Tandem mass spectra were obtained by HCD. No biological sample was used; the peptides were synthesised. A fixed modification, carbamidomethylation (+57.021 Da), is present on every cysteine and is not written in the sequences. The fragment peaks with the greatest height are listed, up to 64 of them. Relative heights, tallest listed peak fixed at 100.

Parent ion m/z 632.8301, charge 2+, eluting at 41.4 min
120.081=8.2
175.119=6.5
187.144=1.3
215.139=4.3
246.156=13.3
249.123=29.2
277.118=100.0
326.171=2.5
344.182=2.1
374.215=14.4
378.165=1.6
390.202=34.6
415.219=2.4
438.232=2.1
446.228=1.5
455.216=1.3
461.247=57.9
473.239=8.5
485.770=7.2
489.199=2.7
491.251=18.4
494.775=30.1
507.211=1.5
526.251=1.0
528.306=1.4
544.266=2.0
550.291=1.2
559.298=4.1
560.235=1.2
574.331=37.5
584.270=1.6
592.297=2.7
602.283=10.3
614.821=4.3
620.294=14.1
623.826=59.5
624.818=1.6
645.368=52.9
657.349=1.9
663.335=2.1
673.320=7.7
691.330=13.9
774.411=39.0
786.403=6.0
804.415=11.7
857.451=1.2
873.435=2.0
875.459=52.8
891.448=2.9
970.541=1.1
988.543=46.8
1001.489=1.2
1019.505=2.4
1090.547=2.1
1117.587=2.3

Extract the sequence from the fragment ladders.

The 2+ precursor ion, m/z 632.8301, has neutral mass 1263.646 Da.

y series, reading in from the C-terminus, initial value water plus a proton (19.018):
y1 175.119: +156.101 = R
y2 246.156: +71.037 = A
y3 374.215: +128.059 = Q
y4 461.247: +87.032 = S
y5 574.331: +113.084 = L/I
y6 645.368: +71.037 = A
y7 774.411: +129.043 = E
y8 875.459: +101.048 = T
y9 988.543: +113.084 = L/I
y10 1117.587: +129.044 = E
From the last y ion up to MH+: 147.07 = F

We read the b series from the N-terminus, starting from a proton (1.007):
b2 277.118: +276.111 = possibly E + F
b3 390.202: +113.084 = L/I
b4 491.251: +101.049 = T
b5 620.294: +129.043 = E
b6 691.330: +71.036 = A
b7 804.415: +113.085 = L/I
b8 891.448: +87.033 = S
b9 1019.505: +128.057 = Q
b10 1090.547: +71.042 = A
End of the b ladder to MH+ - H2O: 156.10 = R

The peptide in the match is FELTEALSQAR, at 1263.646 Da by calculation. Note that the steps do not separate L from I.

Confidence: 99%
Annotation:
b2: 277.118
p-H2O^2+: 623.826
y4: 461.247
y6: 645.368
y8: 875.459
y9: 988.543
y7: 774.411
y5: 574.331
b3: 390.202
y9^2+: 494.775
a2: 249.123
b4: 491.251
y3: 374.215
b5: 620.294
b6: 691.330
y2: 246.156
b7: 804.415
b5-H2O: 602.283
b4-H2O: 473.239
immonium F: 120.081
b6-H2O: 673.320
y9-H2O^2+: 485.770
y1: 175.119
b7-H2O: 786.403
int(LT): 215.139
y10^2+: 559.298
b8: 891.448
a5: 592.297
int(ELT-H2O): 326.171
b9: 1019.505
int(LTEA): 415.219
y10: 1117.587
y8^2+: 438.232
b10: 1090.547
int(ELT): 344.182
a6: 663.335
b8-H2O: 873.435
int(LT-CO): 187.144
y10-H2O^2+: 550.291
b9-H2O: 1001.489
y8-H2O: 857.451
y9-H2O: 970.541